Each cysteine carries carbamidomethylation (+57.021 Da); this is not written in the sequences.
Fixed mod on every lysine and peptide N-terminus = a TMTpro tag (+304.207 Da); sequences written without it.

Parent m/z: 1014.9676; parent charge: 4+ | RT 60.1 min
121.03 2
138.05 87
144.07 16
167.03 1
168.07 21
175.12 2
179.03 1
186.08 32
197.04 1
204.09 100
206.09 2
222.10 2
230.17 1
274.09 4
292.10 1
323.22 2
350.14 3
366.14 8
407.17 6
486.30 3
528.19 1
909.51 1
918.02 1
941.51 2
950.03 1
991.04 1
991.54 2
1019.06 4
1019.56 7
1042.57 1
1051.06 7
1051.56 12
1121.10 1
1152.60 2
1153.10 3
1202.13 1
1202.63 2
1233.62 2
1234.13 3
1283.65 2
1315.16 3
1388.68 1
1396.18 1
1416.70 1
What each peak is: y1 175.12, y4 486.30, b8 1152.60, HexNAc fragment oxonium 138.05, HexNAc fragment oxonium 144.07, HexNAc-2H2O oxonium 168.07, HexNAc-H2O oxonium 186.08, HexNAc oxonium 204.09, NeuAc-H2O oxonium 274.09, NeuAc oxonium 292.10, HexHexNAc oxonium 366.14, Hex2HexNAc oxonium 528.19, Y1(2+) 1051.06, Y3(2+) 1233.62, Y1(2+) 13C 1051.56, Y3(2+) 13C 1234.13
What it could be:
1. M[Oxidation]IEN[Glycan:HexNAc6Hex4NeuAc1]GSLSFLPTLR picked at isotope +1: high, 90%
Modifications: oxidation on M1 and an N-glycan of composition HexNAc6Hex4NeuAc1 on N4
Matched intensity: 84%
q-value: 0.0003
Protein: Biglycan (BGN, P21810)
Protein positions: 267-280
Measured neutral mass: 4055.841 Da (M+1 peak)
Order not fixed by the main ion series: M1-S8, F9-L10, P11-L13

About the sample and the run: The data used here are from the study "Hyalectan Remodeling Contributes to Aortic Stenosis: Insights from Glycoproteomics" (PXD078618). This sample is of Homo sapiens origin. Sample conditions: material: aortic valve leaflet; extract: guanidine HCl extract, glycopeptide enriched (HILIC-Z); multiplexed groups: control valve, noncalcified and calcified regions of diseased valve, pooled reference. Proteolytic enzyme: trypsin. Recorded with HCD fragmentation (instrument: Orbitrap Ascend).